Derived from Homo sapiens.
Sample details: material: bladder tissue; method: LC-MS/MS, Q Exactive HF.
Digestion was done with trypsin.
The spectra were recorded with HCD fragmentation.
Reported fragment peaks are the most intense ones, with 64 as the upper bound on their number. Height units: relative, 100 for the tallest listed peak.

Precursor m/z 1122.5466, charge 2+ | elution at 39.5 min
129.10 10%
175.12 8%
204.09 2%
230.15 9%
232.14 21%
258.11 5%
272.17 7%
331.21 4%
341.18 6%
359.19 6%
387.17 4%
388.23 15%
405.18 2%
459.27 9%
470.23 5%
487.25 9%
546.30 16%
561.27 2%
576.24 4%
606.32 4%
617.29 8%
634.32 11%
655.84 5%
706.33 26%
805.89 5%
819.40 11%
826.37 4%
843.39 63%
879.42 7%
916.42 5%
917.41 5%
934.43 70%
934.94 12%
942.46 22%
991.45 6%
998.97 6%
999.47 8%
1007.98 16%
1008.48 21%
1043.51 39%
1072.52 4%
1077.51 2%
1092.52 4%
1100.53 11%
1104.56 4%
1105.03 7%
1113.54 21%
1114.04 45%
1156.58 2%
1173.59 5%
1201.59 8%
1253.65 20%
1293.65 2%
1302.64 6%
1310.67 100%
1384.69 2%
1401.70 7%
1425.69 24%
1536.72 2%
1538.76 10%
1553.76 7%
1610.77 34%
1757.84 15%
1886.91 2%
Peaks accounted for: 175.12 y1 +R | 232.14 y2 +G | 331.21 y3 +V | 388.23 y4 +G | 459.27 y5 +A | 546.30 y6 +S | 706.33 y7 +C[Carbamidomethyl] | 843.39 y8 +H | 942.46 y9 +V | 1043.51 y10 +T | 1156.58 y11 +I | 1253.65 y12 +P | 1310.67 y13 +G | 655.84 y13++ | 1425.69 y14 +D | 1553.76 y15 +Q | 1610.77 y16 +G | 805.89 y16++ | 1757.84 y17 +F | 879.42 y17++ | 1007.98 y19++ +EQ | 230.15 b2 +TK | 359.19 b3 +E | 487.25 b4 +Q | 634.32 b5 +F | 819.40 b7 +GQ | 934.43 b8 +D | 991.45 b9 +G | 1201.59 b11 +PI | 1302.64 b12 +T | 1401.70 b13 +V | 1538.76 b14 +H | 826.37 y8-NH3 | 1293.65 y13-NH3 | 1536.72 y15-NH3 | 934.94 y18-NH3++ | 998.97 y19-H2O++ | 999.47 y19-NH3++ | 341.18 b3-H2O | 470.23 b4-NH3 | 617.29 b5-NH3 | 916.42 b8-H2O | 917.41 b8-NH3 | 1384.69 b13-NH3 | 606.32 a5 | 1173.59 a11 | 1113.54 prec-H2O++ | 1114.04 prec-NH3++ | 258.11 EQ internal | 387.17 EQF-H2O internal | 405.18 EQF internal | 1008.48 y19++ M+1
Best hit: TKEQFGQDGPITVHC[Carbamidomethyl]SAGVGR - very strong, 98%
Molecular formula: C94H150N30O32S; Error: +1.5 ppm; Explained intensity: 93%; Taxon: Homo sapiens; Order not shown by the fragments: T1-K2